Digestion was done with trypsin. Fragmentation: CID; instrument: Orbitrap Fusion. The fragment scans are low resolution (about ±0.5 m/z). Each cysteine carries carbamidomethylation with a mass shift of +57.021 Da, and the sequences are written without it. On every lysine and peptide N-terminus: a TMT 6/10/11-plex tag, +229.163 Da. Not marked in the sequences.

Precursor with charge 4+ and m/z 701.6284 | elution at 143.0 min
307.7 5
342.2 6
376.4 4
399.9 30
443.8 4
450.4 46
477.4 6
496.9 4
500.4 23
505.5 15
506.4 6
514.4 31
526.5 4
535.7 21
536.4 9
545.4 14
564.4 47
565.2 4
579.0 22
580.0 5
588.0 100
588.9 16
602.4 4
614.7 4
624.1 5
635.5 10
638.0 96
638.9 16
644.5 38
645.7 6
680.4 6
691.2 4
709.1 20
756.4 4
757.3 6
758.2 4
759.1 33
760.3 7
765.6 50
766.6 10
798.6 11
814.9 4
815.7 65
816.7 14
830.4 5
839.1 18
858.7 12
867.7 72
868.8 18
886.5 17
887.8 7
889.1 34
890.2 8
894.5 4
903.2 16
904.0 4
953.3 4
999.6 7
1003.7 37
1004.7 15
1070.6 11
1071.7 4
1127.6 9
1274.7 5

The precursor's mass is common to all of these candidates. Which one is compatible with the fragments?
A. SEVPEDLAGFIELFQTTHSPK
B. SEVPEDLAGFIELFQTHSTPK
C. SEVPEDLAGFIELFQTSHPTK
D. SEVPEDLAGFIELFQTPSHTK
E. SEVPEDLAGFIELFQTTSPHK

D, peptide SEVPEDLAGFIELFQTPSHTK. Number of matched b and y ions: 20 for A, 21 for B, 21 for C, 23 for D and 20 for E.

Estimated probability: 99%
Assignments: y3++ (307.7), y1 (376.4), y5++ (399.9), y6++ (450.4), y2 (477.4), b7++ (500.4), y7++ (514.4), b8++ (535.7), b3 (545.4), b9++ (564.4), y13+++ or y8-H2O++ (579.0), y8++ (588.0), b10++ (638.0), y9++ (644.5), y10++ (709.1), b12++ (759.1), y11++ (765.6), y5 (798.6), b13++ (815.7), y12++ (839.1), y13-H2O++ (858.7), y13++ (867.7), b6 (886.5), b14++ (889.1), y14++ (903.2), b15++ (953.3), b7 (999.6), b16++ (1003.7), b8 (1070.6), b8 iso1 (1071.7), b9 (1127.6), b10 (1274.7)